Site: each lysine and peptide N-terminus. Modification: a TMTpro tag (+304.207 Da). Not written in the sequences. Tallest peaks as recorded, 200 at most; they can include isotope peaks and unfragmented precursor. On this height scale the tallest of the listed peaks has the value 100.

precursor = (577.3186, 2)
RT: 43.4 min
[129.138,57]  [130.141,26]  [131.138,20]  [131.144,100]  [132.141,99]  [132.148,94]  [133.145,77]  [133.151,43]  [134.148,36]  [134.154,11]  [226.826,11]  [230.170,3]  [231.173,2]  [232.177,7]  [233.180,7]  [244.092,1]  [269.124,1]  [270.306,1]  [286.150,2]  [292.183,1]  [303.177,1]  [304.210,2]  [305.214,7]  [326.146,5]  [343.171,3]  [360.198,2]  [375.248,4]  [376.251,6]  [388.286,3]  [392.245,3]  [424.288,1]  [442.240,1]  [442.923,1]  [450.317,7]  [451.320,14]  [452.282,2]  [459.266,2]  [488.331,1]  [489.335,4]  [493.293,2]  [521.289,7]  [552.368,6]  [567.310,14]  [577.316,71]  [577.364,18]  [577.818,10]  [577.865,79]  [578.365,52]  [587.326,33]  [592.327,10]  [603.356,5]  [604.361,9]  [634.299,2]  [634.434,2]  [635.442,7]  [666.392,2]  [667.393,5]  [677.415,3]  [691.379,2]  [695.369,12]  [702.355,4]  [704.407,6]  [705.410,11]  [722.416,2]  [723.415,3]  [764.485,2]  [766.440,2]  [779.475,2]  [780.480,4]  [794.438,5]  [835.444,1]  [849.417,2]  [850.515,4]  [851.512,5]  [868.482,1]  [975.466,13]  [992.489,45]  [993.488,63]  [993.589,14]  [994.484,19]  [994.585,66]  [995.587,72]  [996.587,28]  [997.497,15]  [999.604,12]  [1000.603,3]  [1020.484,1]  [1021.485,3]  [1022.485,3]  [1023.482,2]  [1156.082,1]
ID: FDQVGQR
Estimated probability: 90%
PTMs: only the fixed ones | Formula: C44[13C]7H81N13[15N]2O15 | Explained intensity: 51% | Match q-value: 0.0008
Fragment assignments:
129.138 tag reporter
130.141 tag reporter
131.138 tag reporter
131.144 tag reporter
132.141 tag reporter
132.148 tag reporter
133.145 tag reporter
133.151 tag reporter
134.148 tag reporter
134.154 tag reporter
286.150 y2-17
303.177 y2
305.214 cleaved tag
343.171 y3-17
360.198 y3
424.288 a1
442.240 y4-17
452.282 b1
459.266 y4
567.310 b2
577.316 p^2
577.818 p^2 M+1
587.326 y5
695.369 b3
702.355 y6
766.440 a4
794.438 b4

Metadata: Enzymatic digestion was performed using trypsin. Recorded on Orbitrap Fusion Lumos.